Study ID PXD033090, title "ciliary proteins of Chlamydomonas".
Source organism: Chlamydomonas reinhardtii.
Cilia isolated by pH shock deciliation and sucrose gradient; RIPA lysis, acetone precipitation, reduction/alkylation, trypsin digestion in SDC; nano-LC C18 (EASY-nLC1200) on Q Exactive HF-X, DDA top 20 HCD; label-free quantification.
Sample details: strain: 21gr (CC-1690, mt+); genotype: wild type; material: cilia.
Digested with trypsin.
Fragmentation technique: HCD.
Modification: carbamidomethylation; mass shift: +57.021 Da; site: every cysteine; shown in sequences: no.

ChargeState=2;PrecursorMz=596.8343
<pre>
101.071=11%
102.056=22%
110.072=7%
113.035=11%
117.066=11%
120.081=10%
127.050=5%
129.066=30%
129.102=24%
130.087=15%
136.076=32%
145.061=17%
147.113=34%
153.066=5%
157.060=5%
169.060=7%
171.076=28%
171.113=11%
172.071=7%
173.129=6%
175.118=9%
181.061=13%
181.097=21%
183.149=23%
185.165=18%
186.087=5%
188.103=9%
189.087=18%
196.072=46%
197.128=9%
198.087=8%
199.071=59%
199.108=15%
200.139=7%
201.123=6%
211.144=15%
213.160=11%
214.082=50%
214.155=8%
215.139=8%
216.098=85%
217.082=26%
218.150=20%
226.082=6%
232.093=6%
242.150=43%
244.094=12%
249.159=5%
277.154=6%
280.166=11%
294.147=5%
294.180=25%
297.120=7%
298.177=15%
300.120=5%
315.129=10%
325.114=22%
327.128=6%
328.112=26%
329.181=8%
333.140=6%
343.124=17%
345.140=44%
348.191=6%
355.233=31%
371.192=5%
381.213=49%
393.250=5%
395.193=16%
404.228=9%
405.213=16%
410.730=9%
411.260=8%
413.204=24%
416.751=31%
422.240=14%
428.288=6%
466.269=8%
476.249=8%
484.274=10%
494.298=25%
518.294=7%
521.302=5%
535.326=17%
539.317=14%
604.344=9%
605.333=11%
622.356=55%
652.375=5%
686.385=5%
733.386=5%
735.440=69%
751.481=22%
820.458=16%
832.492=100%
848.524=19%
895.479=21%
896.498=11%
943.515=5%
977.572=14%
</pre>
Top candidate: TNEILQIYAK 0.99
Mods: none | Monoisotopic mass: 1191.6499 Da | Matched intensity: 41% | Cleavages seen: 8 of 9 | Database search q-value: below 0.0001 | Protein match: Outer dynein arm protein 1 (ODA1, A8JF70) | Residues: 449-458 | Organism: Chlamydomonas reinhardtii | Order not shown by the fragments: T1-N2
Assignments:
101.071	immonium Q
102.056	immonium E
129.102	y1-H2O
130.087	y1-NH3
136.076	immonium Y
147.113	y1
188.103	a2
198.087	b2-H2O
199.071	b2-NH3
200.139	y2-H2O
201.123	y2-NH3
216.098	b2
218.150	y2
327.128	b3-H2O
328.112	b3-NH3
345.140	b3
348.191	internal IYA
355.233	internal ILQ
381.213	y3
405.213	internal QIY
476.249	internal QIYA
484.274	internal EILQ
494.298	y4
518.294	internal LQIY
605.333	y5-NH3
622.356	y5
735.440	y6
848.524	y7
977.572	y8
Likely interfering peptide: GSSEPLSLQFK (2+), giving b2 145.061, b3 232.093, y2 294.180, y3 422.240, y4 535.326, y7 832.492